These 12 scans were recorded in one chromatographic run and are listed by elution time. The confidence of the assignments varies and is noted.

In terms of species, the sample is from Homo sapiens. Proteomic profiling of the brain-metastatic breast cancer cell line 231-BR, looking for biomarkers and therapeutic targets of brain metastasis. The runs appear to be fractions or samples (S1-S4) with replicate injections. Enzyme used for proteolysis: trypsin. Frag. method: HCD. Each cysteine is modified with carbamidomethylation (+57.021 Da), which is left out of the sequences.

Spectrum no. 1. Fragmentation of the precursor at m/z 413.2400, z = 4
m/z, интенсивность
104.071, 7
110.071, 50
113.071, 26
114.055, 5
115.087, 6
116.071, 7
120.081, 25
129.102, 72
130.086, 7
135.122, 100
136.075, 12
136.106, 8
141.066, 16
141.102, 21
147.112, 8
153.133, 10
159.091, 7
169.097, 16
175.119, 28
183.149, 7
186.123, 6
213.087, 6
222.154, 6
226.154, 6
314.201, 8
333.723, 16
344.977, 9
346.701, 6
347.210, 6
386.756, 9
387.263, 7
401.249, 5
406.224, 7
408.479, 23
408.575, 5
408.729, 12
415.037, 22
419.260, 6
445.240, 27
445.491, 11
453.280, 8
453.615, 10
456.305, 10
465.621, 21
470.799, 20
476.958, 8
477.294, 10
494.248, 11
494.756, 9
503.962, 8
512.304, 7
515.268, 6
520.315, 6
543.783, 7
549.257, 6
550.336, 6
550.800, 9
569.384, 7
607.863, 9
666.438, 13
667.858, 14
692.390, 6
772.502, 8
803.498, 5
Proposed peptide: (+43.01)-PDPAKSAPAPKKGSKK
Probability correct: 90%
Matched intensity: 26%
Backbone bonds with an ion: 6 of 15
Order taken from the database: P3-A7, P8-A9, P10-K12, G13-K15
Peaks accounted for: 147.112: y1 +K; 419.260: y4 +GSK; 772.502: y7 +PKK; 386.756: y7^2; 470.799: y9^2 +PA; 314.201: y9^3; 465.621: y14^3; 503.962: y15^3 +D; 141.066: b1 +(+43.01)-P; 129.102: y1-H2O; 130.086: y1-NH3; 401.249: y4-H2O; 543.783: b11-NH3^2; 113.071: a1

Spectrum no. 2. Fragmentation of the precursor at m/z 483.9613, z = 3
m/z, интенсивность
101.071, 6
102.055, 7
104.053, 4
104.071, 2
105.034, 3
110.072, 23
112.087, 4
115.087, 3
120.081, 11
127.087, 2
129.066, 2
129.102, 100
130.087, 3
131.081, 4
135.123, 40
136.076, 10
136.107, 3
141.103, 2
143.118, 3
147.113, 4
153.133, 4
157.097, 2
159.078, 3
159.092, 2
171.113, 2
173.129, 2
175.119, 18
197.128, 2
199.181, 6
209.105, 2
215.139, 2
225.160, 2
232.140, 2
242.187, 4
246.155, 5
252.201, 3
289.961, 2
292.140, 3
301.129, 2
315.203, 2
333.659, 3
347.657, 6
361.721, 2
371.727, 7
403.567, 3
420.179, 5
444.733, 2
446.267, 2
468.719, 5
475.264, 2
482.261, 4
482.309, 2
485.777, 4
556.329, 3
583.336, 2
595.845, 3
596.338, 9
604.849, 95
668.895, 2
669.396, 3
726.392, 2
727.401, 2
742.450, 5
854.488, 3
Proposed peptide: LKPTRKFAYLGR
Probability correct: 99%
Matched intensity: 36%
Backbone bonds with an ion: 6 of 11
Order taken from the database: P3-R5, F7-L10
Peaks accounted for: 175.119: y1 +R; 232.140: y2 +G; 726.392: y6; 854.488: y7 +K; 604.849: y10^2 +PTR; 403.567: y10^3; 668.895: y11^2 +K; 446.267: y11^3; 242.187: b2 +LK; 595.845: y10-H2O^2; 596.338: y10-NH3^2; 225.160: b2-NH3; 112.087: imm. R-NH3; 120.081: imm. F; 136.076: imm. Y; 669.396: y11^2 13C

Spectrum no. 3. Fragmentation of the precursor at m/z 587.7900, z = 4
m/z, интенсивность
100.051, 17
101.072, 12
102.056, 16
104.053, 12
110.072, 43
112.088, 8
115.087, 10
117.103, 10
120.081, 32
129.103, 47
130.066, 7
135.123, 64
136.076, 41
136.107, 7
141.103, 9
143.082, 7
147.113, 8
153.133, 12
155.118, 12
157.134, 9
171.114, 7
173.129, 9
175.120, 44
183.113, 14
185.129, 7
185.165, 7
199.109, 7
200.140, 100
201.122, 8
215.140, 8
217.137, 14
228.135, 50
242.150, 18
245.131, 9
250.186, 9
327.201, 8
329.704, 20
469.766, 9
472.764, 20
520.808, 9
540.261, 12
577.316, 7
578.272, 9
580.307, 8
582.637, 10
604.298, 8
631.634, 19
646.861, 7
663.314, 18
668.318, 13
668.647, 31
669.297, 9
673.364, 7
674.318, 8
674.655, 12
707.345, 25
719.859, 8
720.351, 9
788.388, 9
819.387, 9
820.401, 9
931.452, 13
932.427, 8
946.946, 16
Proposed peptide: NIVQSTEHLHEDNGDVEVRR via the M+1 peak
Probability correct: 85%
Matched intensity: 40%
Backbone bonds with an ion: 8 of 19
Order taken from the database: N1-I2, S5-E7, H10-D15, V16-R19
Peaks accounted for: 175.120: y1 +R; 329.704: y5^2; 663.314: y11^2; 719.859: y12^2 +L; 788.388: y13^2 +H; 946.946: y16^2 +STE; 631.634: y16^3; 674.318: y17^3 +Q; 707.345: y18^3 +V; 228.135: b2 +NI; 327.201: b3 +V; 200.140: a2; 101.072: imm. Q; 102.056: imm. E; 110.072: imm. H; 112.088: imm. R-NH3; 674.655: y17^3 13C

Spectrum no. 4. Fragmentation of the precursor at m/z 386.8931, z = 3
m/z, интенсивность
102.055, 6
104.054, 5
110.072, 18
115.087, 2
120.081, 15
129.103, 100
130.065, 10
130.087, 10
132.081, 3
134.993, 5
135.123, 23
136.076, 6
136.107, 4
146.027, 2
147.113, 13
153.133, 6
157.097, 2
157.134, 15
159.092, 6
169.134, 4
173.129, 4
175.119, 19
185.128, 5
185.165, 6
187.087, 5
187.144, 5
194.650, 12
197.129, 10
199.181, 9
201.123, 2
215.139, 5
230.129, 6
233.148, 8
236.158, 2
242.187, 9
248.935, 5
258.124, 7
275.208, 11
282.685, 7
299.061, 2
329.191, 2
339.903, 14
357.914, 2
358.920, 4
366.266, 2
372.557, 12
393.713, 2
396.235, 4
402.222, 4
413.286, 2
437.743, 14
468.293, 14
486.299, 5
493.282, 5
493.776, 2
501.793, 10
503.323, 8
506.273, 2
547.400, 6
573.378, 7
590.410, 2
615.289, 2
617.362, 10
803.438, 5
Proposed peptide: (+43.01)-LKAWNDIKK
Probability correct: 99%
Matched intensity: 44%
Backbone bonds with an ion: 8 of 8
Order taken from the database: none
Peaks accounted for: 147.113: y1 +K; 275.208: y2 +K; 194.650: y3^2 +I; 503.323: y4 +D; 617.362: y5 +N; 803.438: y6 +W; 402.222: y6^2; 437.743: y7^2 +A; 501.793: y8^2 +K; 157.097: b1 +(+43.01)-L; 130.087: y1-NH3; 393.713: y6-NH3^2; 493.282: y8-NH3^2; 129.103: a1; 230.129: int AW-CO; 242.187: int IK; 258.124: int AW; 159.092: imm. W

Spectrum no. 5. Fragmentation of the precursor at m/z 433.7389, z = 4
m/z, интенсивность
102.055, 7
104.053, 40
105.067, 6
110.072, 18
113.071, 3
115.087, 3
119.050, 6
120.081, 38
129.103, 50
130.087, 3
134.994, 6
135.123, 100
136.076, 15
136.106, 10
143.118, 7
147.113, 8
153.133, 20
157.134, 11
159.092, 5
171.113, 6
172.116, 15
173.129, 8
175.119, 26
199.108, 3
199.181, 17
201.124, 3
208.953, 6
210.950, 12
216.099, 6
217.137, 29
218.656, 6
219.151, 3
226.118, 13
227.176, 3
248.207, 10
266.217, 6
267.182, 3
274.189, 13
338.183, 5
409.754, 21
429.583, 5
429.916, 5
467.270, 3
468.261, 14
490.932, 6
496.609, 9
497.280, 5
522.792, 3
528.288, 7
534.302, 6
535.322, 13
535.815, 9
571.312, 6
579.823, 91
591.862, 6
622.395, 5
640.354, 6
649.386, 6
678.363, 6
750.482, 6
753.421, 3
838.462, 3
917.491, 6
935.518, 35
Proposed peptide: MLSNKPQDFQIRVR
Probability correct: 99%
Matched intensity: 37%
Backbone bonds with an ion: 8 of 13
Order taken from the database: S3-N4, P6-Q7, F9-R12
Peaks accounted for: 175.119: y1 +R; 274.189: y2 +V; 409.754: y6^2; 467.270: y7^2 +D; 579.823: y9^2 +PQ; 429.583: y10^3 +K; 496.609: y12^3 +SN; 534.302: y13^3 +L; 571.312: y9-NH3^2; 217.137: a2; 468.261: int NKPQ; 104.053: imm. M; 120.081: imm. F; 429.916: y10^3 13C

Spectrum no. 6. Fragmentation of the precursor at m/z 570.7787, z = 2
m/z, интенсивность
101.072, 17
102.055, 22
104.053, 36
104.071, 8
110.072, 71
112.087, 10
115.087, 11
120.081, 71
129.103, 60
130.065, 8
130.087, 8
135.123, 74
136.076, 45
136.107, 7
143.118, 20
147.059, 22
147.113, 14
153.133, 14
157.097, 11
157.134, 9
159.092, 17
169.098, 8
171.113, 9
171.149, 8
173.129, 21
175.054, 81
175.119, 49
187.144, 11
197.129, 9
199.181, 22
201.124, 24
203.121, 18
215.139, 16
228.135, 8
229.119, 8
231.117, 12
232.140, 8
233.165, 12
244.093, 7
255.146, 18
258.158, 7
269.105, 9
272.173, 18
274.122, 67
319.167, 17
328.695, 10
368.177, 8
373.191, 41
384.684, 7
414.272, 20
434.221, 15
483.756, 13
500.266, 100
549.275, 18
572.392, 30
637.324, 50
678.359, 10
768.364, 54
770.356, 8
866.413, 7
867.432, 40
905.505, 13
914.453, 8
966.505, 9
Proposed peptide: (+43.01)-MVVMHPMPR
Probability correct: 99%
Matched intensity: 52%
Backbone bonds with an ion: 7 of 8
Order taken from the database: P6-M7
Peaks accounted for: 175.119: y1 +R; 272.173: y2 +P; 500.266: y4 +PM; 637.324: y5 +H; 319.167: y5^2; 768.364: y6 +M; 384.684: y6^2; 867.432: y7 +V; 434.221: y7^2; 966.505: y8 +V; 483.756: y8^2; 175.054: b1 +(+43.01)-M; 274.122: b2 +V; 373.191: b3 +V; 255.146: y2-NH3; 147.059: a1; 203.121: int VM-CO; 231.117: int VM; 269.105: int MH; 368.177: int VMH; 104.053: imm. M; 110.072: imm. H; 112.087: imm. R-NH3

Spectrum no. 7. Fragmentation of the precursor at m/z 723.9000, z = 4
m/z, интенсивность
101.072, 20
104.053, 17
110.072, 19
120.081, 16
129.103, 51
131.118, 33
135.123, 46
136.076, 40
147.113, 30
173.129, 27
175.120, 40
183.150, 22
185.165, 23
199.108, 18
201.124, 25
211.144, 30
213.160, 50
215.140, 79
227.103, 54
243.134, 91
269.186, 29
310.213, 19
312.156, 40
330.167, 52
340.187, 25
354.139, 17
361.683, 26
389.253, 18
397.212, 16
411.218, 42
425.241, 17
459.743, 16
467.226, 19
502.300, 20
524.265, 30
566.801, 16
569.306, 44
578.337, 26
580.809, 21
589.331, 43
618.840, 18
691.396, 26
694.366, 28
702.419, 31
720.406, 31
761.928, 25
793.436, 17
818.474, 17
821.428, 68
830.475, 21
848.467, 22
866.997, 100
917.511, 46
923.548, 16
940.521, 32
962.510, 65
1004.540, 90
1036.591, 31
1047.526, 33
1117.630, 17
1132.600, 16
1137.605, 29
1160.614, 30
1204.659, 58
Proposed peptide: GHRIEEVPELPLVVEDKVEGYKKTK
Probability correct: 90%
Matched intensity: 38%
Backbone bonds with an ion: 8 of 24
Order taken from the database: G1-E6, V13-T24
Peaks accounted for: 147.113: y1 +K; 761.928: y13^2; 818.474: y14^2 +L; 866.997: y15^2 +P; 578.337: y15^3; 923.548: y16^2 +L; 1036.591: y18^2 +PE; 691.396: y18^3; 361.683: b6^2; 821.428: b7 +V; 411.218: b7^2; 459.743: b8^2 +P; 1047.526: b9 +E; 524.265: b9^2; 1160.614: b10 +L; 580.809: b10^2; 129.103: y1-H2O; 589.331: y10-H2O^2; 962.510: b17-NH3^2; 793.436: a7; 310.213: int PLV; 340.187: int PEL; 110.072: imm. H; 136.076: imm. Y

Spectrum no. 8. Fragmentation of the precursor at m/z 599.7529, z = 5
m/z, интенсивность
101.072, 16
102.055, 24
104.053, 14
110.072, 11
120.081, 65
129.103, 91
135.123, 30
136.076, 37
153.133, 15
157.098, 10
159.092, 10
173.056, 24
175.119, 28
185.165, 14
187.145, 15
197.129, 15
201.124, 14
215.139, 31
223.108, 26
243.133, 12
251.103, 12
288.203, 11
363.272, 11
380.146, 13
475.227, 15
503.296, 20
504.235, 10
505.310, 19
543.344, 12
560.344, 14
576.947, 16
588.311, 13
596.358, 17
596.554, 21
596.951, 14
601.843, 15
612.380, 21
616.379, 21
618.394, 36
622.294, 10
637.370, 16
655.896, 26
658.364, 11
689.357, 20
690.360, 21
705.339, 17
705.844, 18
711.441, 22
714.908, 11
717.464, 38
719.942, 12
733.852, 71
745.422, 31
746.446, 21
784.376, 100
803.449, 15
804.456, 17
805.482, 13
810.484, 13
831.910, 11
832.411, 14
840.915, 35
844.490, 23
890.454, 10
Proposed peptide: DLRGKKKEELLKQLDDLKVELSQLR
Probability correct: 90%
Matched intensity: 19%
Backbone bonds with an ion: 11 of 24
Order taken from the database: D1-L11, L17-K18, S22-Q23
Peaks accounted for: 175.119: y1 +R; 288.203: y2 +L; 503.296: y4 +SQ; 616.379: y5 +L; 745.422: y6 +E; 844.490: y7 +V; 543.344: y9^2 +LK; 658.364: y11^2 +DD; 714.908: y12^2 +L; 655.896: b11^2; 719.942: b12^2 +K; 201.124: a2; 101.072: imm. Q; 102.055: imm. E

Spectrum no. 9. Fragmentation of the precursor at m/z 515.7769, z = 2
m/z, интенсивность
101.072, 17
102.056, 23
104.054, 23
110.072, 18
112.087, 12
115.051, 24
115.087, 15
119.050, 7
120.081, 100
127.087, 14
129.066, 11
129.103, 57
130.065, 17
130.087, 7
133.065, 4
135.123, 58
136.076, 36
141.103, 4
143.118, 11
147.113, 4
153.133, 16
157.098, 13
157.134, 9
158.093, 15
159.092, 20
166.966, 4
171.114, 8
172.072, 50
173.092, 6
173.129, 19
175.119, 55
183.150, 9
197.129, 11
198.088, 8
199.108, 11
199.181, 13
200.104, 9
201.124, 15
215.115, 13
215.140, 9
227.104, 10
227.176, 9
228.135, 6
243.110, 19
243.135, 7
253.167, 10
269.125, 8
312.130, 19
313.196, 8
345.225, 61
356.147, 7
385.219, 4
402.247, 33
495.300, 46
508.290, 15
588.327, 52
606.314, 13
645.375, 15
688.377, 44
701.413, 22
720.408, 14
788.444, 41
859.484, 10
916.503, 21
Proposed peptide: (+43.01)-AGASLWGGLR
Probability correct: 99%
Matched intensity: 38%
Backbone bonds with an ion: 8 of 9
Order taken from the database: G8-L9
Peaks accounted for: 175.119: y1 +R; 345.225: y3 +GL; 402.247: y4 +G; 588.327: y5 +W; 701.413: y6 +L; 788.444: y7 +S; 859.484: y8 +A; 916.503: y9 +G; 115.051: b1 +(+43.01)-A; 172.072: b2 +G; 243.110: b3 +A; 158.093: y1-NH3; 385.219: y4-NH3; 312.130: b4-H2O; 215.115: a3; 228.135: int GGL; 112.087: imm. R-NH3; 159.092: imm. W

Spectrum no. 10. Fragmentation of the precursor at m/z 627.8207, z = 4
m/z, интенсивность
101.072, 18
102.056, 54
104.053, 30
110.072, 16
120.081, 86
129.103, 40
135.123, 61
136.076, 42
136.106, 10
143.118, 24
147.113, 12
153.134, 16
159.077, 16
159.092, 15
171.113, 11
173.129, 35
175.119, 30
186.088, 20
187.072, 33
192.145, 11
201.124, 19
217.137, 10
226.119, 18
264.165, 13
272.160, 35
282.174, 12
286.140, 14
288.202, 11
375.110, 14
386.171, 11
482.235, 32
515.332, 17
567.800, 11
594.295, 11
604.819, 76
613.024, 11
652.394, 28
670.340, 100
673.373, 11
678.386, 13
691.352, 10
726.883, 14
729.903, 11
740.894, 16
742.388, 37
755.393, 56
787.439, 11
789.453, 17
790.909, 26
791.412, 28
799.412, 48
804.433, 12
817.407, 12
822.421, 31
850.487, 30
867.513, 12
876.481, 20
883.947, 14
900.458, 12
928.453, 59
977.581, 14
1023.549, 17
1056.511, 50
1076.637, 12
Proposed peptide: (-17.03)-QRVDFLGEAGIMGQFSHHNIIR
Probability correct: 99%
Matched intensity: 63%
Backbone bonds with an ion: 15 of 21
Order taken from the database: Q1-D4, F5-L6, G13-Q14, N19-I20
Peaks accounted for: 175.119: y1 +R; 288.202: y2 +I; 515.332: y4 +NI; 652.394: y5 +H; 789.453: y6 +H; 876.481: y7 +S; 1023.549: y8 +F; 604.819: y10^2 +GQ; 670.340: y11^2 +M; 726.883: y12^2 +I; 755.393: y13^2 +G; 790.909: y14^2 +A; 883.947: y16^2 +GE; 482.235: b4; 742.388: b6 +FL; 799.412: b7 +G; 928.453: b8 +E; 1056.511: b10 +AG; 567.800: y9-NH3^2; 900.458: a8; 143.118: int LG-CO; 159.077: int GE-CO; 171.113: int LG; 186.088: int GQ; 187.072: int GE; 101.072: imm. Q; 102.056: imm. E; 104.053: imm. M; 110.072: imm. H; 120.081: imm. F; 791.412: y14^2 13C

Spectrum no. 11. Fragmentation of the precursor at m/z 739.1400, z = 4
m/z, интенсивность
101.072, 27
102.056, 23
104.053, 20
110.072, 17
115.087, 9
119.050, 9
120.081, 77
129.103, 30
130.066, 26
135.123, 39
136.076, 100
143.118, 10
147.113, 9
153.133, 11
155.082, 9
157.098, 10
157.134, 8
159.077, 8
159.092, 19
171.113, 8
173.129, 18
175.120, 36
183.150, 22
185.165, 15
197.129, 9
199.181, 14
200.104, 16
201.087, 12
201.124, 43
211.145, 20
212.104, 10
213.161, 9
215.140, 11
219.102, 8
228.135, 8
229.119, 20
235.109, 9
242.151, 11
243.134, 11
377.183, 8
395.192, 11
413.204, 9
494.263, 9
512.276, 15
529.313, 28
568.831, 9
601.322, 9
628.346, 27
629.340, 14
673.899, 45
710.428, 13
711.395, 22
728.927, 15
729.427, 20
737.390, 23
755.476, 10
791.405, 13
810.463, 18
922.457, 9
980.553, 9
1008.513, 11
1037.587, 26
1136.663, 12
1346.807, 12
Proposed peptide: EVTTVLQADSAEYAQPLVGGIVGTLHQR via the M+1 peak
Probability correct: 40%
Also possible: EVTTVLQ(+0.98)ADSAEYAQPLVGGIVGTLHQR - 30%; EVTTVLQADSAEYAQ(+0.98)PLVGGIVGTLHQR - 20%
Peaks accounted for (first sequence): 175.120: y1 +R; 711.395: y6; 810.463: y7 +V; 980.553: y9 +GI; 1037.587: y10 +G; 1136.663: y11 +V; 568.831: y11^2; 1346.807: y13 +PL; 673.899: y13^2; 229.119: b2 +EV; 728.927: y14-H2O^2; 729.427: y14-NH3^2; 413.204: b4-H2O; 512.276: b5-H2O; 102.056: a1; 201.124: a2; 228.135: int GGI; 101.072: imm. Q; 110.072: imm. H; 136.076: imm. Y

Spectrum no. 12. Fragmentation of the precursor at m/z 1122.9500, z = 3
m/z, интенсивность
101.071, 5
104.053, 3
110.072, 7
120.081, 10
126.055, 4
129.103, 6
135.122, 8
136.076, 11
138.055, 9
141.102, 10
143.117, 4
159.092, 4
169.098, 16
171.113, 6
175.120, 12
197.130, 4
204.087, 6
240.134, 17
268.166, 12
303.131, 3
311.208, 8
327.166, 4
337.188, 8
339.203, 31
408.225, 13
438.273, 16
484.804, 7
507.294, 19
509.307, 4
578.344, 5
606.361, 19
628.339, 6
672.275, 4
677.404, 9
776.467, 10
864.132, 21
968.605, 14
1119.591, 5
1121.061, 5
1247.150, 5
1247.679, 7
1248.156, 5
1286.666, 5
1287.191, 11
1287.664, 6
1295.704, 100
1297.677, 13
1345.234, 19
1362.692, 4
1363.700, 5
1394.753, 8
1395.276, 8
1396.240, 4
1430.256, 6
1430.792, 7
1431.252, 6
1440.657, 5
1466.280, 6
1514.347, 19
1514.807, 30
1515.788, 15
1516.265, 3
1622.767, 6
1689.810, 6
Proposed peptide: VAPAPAAVVPPTGPGMAPVPTGVFTDIPISNIRR via the M+1 peak
Probability correct: 90%
Matched intensity: 60%
Backbone bonds with an ion: 12 of 33
Order taken from the database: V1-A2, P5-A6, P11-G13, P14-G22, V23-D26, I27-R33
Peaks accounted for: 175.120: y1 +R; 968.605: y8; 484.804: y8^2; 1430.792: y12; 1119.591: y21^2; 1247.150: y24^2 +PTG; 1295.704: y25^2 +P; 1345.234: y26^2 +V; 1394.753: y27^2 +V; 1514.347: y30^2 +PAA; 171.113: b2 +VA; 268.166: b3 +P; 339.203: b4 +A; 507.294: b6 +PA; 677.404: b8 +AV; 776.467: b9 +V; 1287.191: y25-NH3^2; 143.117: a2; 311.208: a4; 141.102: int AP-CO; 169.098: int AP; 197.130: int VP; 240.134: int APA; 337.188: int APAP; 408.225: int PAPAA; 438.273: int PAAVV; 104.053: imm. M; 120.081: imm. F